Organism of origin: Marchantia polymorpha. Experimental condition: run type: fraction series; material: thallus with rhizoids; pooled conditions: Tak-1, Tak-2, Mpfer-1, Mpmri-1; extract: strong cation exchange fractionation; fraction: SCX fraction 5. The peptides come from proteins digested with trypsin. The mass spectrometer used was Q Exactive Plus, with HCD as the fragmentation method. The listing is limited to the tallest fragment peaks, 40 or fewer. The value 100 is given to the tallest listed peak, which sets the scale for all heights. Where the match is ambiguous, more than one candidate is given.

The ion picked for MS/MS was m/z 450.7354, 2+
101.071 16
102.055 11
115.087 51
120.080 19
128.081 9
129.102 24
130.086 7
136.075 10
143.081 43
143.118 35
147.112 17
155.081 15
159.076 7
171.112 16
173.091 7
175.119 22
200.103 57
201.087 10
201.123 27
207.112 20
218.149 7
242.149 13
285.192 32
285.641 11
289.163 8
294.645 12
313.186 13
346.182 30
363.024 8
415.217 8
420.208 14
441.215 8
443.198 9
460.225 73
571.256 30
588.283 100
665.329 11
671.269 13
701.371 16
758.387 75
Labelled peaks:
m/z 175.119: y1 +R
m/z 289.163: y3 +GG
m/z 346.182: y4 +G
m/z 460.225: y5 +N
m/z 588.283: y6 +Q
m/z 294.645: y6²⁺
m/z 701.371: y7 +L
m/z 758.387: y8 +G
m/z 415.217: y9²⁺ +A
m/z 143.081: b2 +AA
m/z 200.103: b3 +G
m/z 313.186: b4 +L
m/z 443.198: y5-NH3
m/z 571.256: y6-NH3
m/z 115.087: a2
m/z 285.192: a4
m/z 143.118: int. GL-CO
m/z 171.112: int. GL
m/z 242.149: int. LQ
m/z 101.071: Imm-Q
Likeliest peptide: AAGLQNGGGR
Assignment confidence: confident
Other contenders: none in contention
Chemical formula: C35H61N15O13 | Calculated monoisotopic mass: 899.4573 Da | Share of listed intensity explained: 72% | Cleavages seen: 8 of 9 | Precursor neutral mass: 899.456 Da